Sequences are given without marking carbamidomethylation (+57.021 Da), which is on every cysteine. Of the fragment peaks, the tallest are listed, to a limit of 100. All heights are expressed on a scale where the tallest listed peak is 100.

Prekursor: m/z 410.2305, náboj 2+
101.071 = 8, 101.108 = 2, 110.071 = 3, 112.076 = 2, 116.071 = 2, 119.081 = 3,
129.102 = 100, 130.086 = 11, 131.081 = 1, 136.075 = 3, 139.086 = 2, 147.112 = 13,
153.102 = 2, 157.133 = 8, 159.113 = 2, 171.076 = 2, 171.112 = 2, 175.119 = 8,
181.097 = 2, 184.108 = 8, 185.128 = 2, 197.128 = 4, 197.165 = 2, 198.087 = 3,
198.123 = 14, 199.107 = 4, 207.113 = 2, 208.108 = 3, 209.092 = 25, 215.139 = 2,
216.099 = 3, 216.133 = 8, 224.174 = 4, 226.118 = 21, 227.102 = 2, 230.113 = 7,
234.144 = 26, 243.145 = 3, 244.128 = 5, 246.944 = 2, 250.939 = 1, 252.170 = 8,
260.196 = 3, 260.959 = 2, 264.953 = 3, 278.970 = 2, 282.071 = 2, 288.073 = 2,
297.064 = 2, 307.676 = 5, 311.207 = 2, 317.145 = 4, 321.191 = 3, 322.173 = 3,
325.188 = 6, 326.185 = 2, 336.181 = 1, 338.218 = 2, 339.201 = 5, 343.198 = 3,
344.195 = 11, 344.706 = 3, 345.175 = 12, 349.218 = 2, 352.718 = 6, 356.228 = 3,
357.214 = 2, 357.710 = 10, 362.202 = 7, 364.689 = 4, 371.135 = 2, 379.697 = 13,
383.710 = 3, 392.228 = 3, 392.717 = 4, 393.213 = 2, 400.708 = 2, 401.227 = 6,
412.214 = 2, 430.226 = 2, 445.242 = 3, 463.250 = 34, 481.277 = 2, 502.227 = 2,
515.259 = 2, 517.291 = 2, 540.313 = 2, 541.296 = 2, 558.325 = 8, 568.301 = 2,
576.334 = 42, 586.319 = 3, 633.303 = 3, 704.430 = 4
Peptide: N[Deamidated]KLTQSK
How sure: near certain, 99%
Theoretical neutral mass: 818.4498 Da; Precursor mass error: -4.1 ppm; Share of listed intensity explained: 60%; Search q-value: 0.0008; Stretches of unproven order: none
Ion assignments: 147.11 is y1, 234.14 is y2, 362.20 is y3, 463.25 is y4, 576.33 is y5, 704.43 is y6, 352.72 is y6++, 244.13 is b2, 357.21 is b3, 586.32 is b5, 129.10 is y1-H2O, 130.09 is y1-NH3, 344.20 is y3-H2O, 345.18 is y3-NH3, 445.24 is y4-H2O, 558.33 is y5-H2O, 226.12 is b2-H2O, 227.10 is b2-NH3, 339.20 is b3-H2O, 216.13 is a2, 401.23 is parent-H2O++, 317.15 is TQS internal, 325.19 is LTQ-H2O internal, 343.20 is LTQ internal, 430.23 is LTQS internal, 101.07 is Imm-Q, 101.11 is Imm-K

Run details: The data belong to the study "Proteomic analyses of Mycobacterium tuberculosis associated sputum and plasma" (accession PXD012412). Species listed for the study: Mycobacterium tuberculosis and Homo sapiens. Sample details: material: blood plasma; extract: FASP tryptic digest. Proteins were digested with trypsin. Instrument = Q Exactive; fragmentation = HCD.